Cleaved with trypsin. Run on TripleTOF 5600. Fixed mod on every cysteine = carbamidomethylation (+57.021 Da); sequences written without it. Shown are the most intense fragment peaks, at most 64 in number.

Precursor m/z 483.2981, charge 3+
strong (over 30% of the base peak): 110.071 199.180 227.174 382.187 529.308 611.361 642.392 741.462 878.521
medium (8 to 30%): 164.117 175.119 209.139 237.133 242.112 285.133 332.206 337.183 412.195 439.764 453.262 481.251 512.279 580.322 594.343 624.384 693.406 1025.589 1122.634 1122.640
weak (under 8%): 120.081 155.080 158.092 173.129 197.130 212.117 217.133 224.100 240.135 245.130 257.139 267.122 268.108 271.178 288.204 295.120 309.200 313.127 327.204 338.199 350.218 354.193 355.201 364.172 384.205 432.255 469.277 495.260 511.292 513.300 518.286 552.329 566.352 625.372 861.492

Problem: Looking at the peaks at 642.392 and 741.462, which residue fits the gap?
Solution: The two peaks differ by 99.070; this matches valine (V), residue mass 99.068.

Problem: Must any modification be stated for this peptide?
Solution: No.

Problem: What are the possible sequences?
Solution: LIVPFHVLPGSIR (prob. 0.99)

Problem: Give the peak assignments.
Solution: 110.071 = imm(H), 120.081 = imm(F), 155.080 = int(PG), 158.092 = y1-NH3, 175.119 = y1, 197.130 = int(VP), 199.180 = a2, 209.139 = int(HV-CO), 217.133 = int(PF-CO), 227.174 = b2, 237.133 = int(HV), 242.112 = int(PGS), 245.130 = int(PF), 257.139 = int(FH-CO), 271.178 = y2-NH3, 285.133 = int(FH), 288.204 = y2, 350.218 = int(HVL), 382.187 = int(PFH), 384.205 = int(FHV), 432.255 = y4, 439.764 = y8²⁺, 511.292 = y5-H2O, 512.279 = y5-NH3, 513.300 = y9²⁺, 529.308 = y5, 594.343 = int(PFHVL), 611.361 = y11²⁺, 624.384 = y6-H2O, 625.372 = y6-NH3, 642.392 = y6, 741.462 = y7, 861.492 = y8-NH3, 878.521 = y8, 1025.589 = y9, 1122.640 = y10

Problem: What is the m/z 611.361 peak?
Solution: m/z 611.361 is due to y11²⁺, that is, the last 11 residues (VPFHVLPGSIR), charge 2+.